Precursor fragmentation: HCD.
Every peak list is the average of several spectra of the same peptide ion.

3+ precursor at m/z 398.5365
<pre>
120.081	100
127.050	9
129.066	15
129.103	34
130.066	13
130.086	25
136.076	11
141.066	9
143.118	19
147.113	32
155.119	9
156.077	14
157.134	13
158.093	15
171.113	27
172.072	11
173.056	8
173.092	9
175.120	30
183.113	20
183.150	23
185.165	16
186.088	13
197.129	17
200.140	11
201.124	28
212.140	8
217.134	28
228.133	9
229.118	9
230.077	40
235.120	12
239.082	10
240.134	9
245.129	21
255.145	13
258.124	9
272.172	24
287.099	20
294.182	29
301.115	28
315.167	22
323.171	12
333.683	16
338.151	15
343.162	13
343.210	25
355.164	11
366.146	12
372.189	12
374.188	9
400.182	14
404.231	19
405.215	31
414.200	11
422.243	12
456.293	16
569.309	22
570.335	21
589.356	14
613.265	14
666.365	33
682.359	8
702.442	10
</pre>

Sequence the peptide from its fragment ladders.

In neutral form, the 3+ precursor at m/z 398.5365 has a mass of 1192.588 Da.

For the y series, read from the C-terminus and start from water plus a proton (19.018):
y1 147.113: +128.095 = K
y2 294.182: +147.069 = F
y3 422.243: +128.061 = Q
y4 569.309: +147.066 = F
y5 666.365: +97.056 = P
Going from the last y ion to the whole peptide (MH+): 527.23 = a gap, not read here

b series, read from the N-terminus, beginning at a proton (1.007):
b? 230.077: +229.070 = a mass that would fit D + N
b? 343.162: +113.085 = L/I
b? 400.182: +57.020 = G

Given the precursor mass, the b ion at 400.182 and the y ion at 666.365 break bonds that are 128.06 apart: Q

Result: [229.070 Da]LGQPFQFK, incomplete where a mass is shown. Each L may be isoleucine.

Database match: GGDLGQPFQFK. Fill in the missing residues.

229.070: GGD, 229.070 by calculation
Total: 1192.588 Da calculated, 1192.588 Da from the precursor.

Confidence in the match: 99%
Peak annotations:
120.081	imm. F
230.077	b3
129.103	y1-18
666.365	y5
147.113	y1
405.215	y3-17
294.182	y2
130.086	y1-17
315.167	a4
569.309	y4
404.231	y3-18
333.683	y5^2+
400.182	b5
343.162	b4
422.243	y3
372.189	a5
414.200	int. DLGQ